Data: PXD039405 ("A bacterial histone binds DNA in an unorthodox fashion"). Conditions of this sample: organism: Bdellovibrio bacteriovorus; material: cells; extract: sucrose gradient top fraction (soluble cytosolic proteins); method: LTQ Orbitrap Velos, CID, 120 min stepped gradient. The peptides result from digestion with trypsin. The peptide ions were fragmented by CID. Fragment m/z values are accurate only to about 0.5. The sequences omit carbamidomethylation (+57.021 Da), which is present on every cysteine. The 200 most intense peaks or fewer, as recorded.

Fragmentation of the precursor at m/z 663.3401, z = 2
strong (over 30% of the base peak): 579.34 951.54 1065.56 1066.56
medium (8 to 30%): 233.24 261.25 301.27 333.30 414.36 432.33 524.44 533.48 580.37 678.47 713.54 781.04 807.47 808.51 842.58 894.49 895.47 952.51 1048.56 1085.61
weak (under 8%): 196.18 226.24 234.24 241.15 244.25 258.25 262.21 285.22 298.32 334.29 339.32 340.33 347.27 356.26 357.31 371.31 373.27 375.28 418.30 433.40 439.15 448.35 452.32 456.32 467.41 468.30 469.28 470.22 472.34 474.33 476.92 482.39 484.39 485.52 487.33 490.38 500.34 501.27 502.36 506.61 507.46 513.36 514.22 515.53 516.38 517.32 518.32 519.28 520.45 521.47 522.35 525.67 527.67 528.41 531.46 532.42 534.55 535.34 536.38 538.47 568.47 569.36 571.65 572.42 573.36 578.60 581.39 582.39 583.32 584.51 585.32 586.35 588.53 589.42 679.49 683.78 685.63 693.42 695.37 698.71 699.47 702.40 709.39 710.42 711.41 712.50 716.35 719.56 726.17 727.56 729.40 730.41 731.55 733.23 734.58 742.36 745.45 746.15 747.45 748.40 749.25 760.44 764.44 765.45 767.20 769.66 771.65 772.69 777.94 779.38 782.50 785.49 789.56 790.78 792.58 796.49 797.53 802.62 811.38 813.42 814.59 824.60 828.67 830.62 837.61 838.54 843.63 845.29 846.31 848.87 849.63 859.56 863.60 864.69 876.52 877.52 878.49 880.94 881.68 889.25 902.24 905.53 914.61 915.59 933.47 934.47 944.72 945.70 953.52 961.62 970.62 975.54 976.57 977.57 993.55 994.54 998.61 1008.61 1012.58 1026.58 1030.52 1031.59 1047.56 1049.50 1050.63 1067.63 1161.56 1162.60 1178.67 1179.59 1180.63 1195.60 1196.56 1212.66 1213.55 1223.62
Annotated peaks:
| m/z | ion |
|---|---|
| 333.30 | y3 +GEK |
| 579.34 | y5 +FV |
| 678.47 | y6 +V |
| 807.47 | y7 +E |
| 951.54 | y9 +GS |
| 1065.56 | y10 +N |
| 533.48 | y10 2+ |
| 1212.66 | y11 +F |
| 261.25 | b2 +LF |
| 375.28 | b3 +N |
| 747.45 | b7 |
| 993.55 | b9 +FV |
| 1179.59 | b11 +GE |
| 789.56 | y7-H2O |
| 1047.56 | y10-H2O |
| 1048.56 | y10-NH3 |
| 524.44 | y10-H2O 2+ |
| 1195.60 | y11-NH3 |
| 357.31 | b3-H2O |
| 502.36 | b5-NH3 |
| 729.40 | b7-H2O |
| 730.41 | b7-NH3 |
| 975.54 | b9-H2O |
| 976.57 | b9-NH3 |
| 233.24 | a2 |
| 347.27 | a3 |
| 414.36 | b4-H2O or y4-H2O |
| 432.33 | y4 or b4 |
| 894.49 | y8 or b8 |
| 580.37 | y5 M+1 |
| 679.49 | y6 M+1 |
| 731.55 | b7-NH3 M+1 |
| 748.40 | b7 M+1 |
| 808.51 | y7 M+1 |
| 952.51 | y9 M+1 |
| 977.57 | b9-NH3 M+1 |
| 994.54 | b9 M+1 |
| 1049.50 | y10-NH3 M+1 |
| 1066.56 | y10 M+1 |
| 1180.63 | b11 M+1 |
| 1196.56 | y11-NH3 M+1 |
| 1213.55 | y11 M+1 |
Putative IDs:
1. LFNGSEVFVGEK [99%]
PTMs: none
Monoisotopic mass: 1324.6663 Da
Error: -0.5 ppm
Intensity explained: 55%
Observed mass: 1324.666 Da
Order taken from the database: G4-S5, F8-V9, G10-E11